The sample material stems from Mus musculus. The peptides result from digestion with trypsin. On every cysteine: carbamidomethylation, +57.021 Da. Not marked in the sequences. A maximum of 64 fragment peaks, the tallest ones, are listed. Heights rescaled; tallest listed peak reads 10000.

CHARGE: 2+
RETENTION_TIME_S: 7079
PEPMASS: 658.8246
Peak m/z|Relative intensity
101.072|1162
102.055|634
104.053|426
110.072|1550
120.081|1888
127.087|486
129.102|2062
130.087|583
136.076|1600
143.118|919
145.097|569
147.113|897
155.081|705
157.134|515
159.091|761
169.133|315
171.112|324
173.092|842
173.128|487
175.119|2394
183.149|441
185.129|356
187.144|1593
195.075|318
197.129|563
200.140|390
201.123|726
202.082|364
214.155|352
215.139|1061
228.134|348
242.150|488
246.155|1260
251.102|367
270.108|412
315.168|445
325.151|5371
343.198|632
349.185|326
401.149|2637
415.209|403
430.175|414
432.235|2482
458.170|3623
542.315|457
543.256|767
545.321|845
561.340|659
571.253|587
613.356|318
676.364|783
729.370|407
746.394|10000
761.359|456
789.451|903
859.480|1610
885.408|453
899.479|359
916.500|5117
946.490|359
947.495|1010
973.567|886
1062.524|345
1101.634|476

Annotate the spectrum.
175.119 y1 +R, 246.155 y2 +A, 432.235 y3 +W, 545.321 y4 +I, 746.394 y6 +SN, 859.480 y7 +I, 916.500 y8 +G, 270.108 b3 +[Gln->pyro-Glu]-QTG, 401.149 b4 +M, 458.170 b5 +G, 571.253 b6 +I, 885.408 b9 +SNI, 415.209 y3-NH3, 729.370 y6-NH3, 899.479 y8-NH3, 195.075 b2-H2O, 430.175 a5, 543.256 a6, 143.118 int. GI-CO, 171.112 int. GI, 173.128 int. IS-CO, 200.140 int. NI-CO, 201.123 int. IS, 202.082 int. SN, 228.134 int. NI, 315.168 int. ISN, 101.072 immonium Q, 104.053 immonium M, 159.091 immonium W

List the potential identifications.
[Gln->pyro-Glu]-QTGMGISNIWAR
Estimated probability: 0.99

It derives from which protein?
Organic anion transporter 3 (Slc22a8, O88909), residues 443 to 454.

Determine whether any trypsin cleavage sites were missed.
It has none.